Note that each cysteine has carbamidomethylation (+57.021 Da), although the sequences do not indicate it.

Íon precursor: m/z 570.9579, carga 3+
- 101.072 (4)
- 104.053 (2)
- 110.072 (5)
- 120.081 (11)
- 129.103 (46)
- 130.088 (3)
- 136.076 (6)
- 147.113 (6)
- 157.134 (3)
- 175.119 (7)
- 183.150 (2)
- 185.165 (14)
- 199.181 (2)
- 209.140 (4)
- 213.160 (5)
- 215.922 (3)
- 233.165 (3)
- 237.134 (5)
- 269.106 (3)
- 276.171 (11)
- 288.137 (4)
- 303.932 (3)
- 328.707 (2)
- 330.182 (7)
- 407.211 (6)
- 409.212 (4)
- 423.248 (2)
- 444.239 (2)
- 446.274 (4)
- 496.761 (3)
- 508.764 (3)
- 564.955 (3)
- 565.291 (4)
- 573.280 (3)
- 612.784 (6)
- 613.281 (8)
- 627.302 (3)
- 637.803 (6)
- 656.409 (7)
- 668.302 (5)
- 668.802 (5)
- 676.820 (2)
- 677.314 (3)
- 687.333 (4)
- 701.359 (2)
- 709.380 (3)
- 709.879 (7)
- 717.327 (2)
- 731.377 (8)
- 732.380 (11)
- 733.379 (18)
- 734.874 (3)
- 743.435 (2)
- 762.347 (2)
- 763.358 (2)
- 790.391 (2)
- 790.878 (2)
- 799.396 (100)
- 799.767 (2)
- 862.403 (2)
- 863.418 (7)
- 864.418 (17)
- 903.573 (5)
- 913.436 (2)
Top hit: IQ[-17.0265]LVEEELDRAQER (confidence 0.75); another sequence or form (confidence 0.25)
Measured neutral mass: 1709.852 Da
Explained peaks: y13++ (799.396) | y5++ (330.182) | y1 (175.119) | y10++ (637.803) | prec-NH3+++ (565.291) | y11++ (687.333) | imm Q (101.072) | y9++ (573.280) | prec-H2O+++ (564.955) | y12-H2O++ (734.874) | y8++ (508.764) | y13-H2O++ (790.391) | y13-NH3++ (790.878) | y7++ (444.239)

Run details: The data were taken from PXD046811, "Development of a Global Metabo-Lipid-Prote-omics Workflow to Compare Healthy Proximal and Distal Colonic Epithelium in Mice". The origin of the sample is Mus musculus. MTBE/MeOH/NH4Cl extraction; protein pellet lysed in urea, reduced, alkylated, trypsin digested, C18 desalted; nanoLC Q Exactive HF-X, DDA, positive mode. Recorded for this sample: genotype: wild type; health: healthy. The protein sample was treated with trypsin for digestion. Instrument: Q Exactive HF-X, HCD.